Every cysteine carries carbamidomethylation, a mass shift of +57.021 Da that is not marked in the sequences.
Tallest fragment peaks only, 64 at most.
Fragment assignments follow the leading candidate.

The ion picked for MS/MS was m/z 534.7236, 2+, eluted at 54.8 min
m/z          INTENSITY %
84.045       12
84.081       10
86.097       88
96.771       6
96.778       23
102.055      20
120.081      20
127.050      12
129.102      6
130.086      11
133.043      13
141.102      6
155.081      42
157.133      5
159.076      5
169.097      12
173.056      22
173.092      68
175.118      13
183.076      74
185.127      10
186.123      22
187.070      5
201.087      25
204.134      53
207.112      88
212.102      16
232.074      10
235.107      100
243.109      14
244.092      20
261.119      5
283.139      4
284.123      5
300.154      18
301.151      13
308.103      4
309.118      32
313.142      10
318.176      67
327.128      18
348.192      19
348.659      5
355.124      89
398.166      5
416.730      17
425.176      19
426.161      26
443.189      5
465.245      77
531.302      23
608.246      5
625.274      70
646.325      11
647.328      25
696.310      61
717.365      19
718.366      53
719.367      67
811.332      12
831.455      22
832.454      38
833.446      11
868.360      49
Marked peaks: no ion series assigned
Putative IDs: unidentified
Observed mass: 1067.433 Da

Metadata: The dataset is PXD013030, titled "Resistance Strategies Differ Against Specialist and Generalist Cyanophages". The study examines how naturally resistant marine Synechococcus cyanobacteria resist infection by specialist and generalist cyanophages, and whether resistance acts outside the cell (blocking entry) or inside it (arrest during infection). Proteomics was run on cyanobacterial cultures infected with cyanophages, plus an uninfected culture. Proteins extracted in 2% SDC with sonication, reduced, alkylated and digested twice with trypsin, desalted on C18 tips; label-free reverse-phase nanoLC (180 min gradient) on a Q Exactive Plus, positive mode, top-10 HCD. The sample: organism: Synechococcus; treatment: cyanophage infection. Peptides were produced with trypsin as the protease. Fragmentation: HCD.